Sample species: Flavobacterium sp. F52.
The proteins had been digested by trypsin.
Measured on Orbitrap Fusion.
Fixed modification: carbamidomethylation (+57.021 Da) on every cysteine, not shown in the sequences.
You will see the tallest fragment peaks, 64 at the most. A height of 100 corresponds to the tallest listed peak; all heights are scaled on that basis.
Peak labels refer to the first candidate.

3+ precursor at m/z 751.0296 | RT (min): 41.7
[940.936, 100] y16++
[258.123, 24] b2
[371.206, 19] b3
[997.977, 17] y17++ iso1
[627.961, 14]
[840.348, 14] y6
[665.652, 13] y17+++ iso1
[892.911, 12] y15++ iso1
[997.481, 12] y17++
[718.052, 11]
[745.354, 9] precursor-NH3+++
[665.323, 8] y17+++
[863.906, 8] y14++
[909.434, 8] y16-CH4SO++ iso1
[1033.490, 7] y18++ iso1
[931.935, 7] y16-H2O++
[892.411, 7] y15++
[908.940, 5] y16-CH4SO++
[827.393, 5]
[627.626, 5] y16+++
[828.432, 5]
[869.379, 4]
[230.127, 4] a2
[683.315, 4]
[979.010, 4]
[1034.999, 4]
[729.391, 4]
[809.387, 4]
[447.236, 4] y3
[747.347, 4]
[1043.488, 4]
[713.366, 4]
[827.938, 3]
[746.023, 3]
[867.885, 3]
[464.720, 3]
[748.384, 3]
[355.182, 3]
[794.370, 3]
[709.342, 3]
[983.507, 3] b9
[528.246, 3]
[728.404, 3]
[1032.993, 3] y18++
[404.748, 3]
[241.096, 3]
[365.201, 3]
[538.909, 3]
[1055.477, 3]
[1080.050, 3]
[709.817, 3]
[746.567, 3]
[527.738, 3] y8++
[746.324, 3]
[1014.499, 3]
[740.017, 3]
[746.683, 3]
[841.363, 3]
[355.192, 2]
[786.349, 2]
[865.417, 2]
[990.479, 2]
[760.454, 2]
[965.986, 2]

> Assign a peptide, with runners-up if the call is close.
#1 WALPGPLTM[+15.9949]VDTLYDDHYK, confident